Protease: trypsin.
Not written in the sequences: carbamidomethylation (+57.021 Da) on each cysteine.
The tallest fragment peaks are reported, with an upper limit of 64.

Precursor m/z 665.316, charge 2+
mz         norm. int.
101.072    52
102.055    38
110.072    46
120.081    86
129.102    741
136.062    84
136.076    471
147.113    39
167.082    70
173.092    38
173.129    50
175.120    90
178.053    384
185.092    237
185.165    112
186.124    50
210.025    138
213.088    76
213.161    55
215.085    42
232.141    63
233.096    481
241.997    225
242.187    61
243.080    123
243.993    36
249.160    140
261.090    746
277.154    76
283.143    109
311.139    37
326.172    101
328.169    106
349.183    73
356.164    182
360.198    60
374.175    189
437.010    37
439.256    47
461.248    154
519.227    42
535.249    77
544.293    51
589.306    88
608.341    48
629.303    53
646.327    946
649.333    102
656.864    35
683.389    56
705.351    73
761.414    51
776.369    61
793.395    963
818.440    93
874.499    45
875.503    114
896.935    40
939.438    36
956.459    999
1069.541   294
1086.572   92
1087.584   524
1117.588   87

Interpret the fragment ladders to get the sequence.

The neutral mass of the precursor (m/z 665.316, 2+) is 1328.617 Da.

y ions: C-terminus first, starting mass water plus a proton (19.018):
y1 175.120: +156.102 = R
y2 232.141: +57.021 = G
y3 360.198: +128.057 = Q
y4 461.248: +101.050 = T
y5 589.306: +128.058 = Q
y6 646.327: +57.021 = G
y7 793.395: +147.068 = F
y8 956.459: +163.064 = Y
y9 1069.541: +113.082 = L/I
Step from the final y ion to the whole peptide (MH+): 260.08 = a gap consistent with E + M

Take a proton (1.007) as the start and read the b series from the N-terminus:
b2 261.090: +260.083 = a gap consistent with E + M
b3 374.175: +113.085 = L/I

These steps get as far as <gap 260.083>LYFGQTQGR, leaving the gaps open. Leu and Ile weigh the same, so both are written L.

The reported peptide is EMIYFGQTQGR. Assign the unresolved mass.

The gap of 260.083 is EM, calculated 260.083.
The whole peptide comes to 1328.618 Da, against 1328.617 measured.

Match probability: 99%
Peak identities: [(101.072, "imm Q"), (102.055, "a1+"), (120.081, "imm F"), (136.076, "imm Y"), (175.120, "y1+"), (232.141, "y2+"), (233.096, "a2+"), (243.080, "b2-H2O+"), (249.160, "internal IY-CO"), (261.090, "b2+"), (277.154, "internal IY"), (283.143, "internal YF-CO"), (311.139, "internal YF"), (356.164, "b3-H2O+"), (360.198, "y3+"), (374.175, "b3+"), (461.248, "y4+"), (519.227, "b4-H2O+"), (589.306, "y5+"), (629.303, "y6-NH3+"), (646.327, "y6+"), (776.369, "y7-NH3+"), (793.395, "y7+"), (939.438, "y8-NH3+"), (956.459, "y8+"), (1069.541, "y9+")]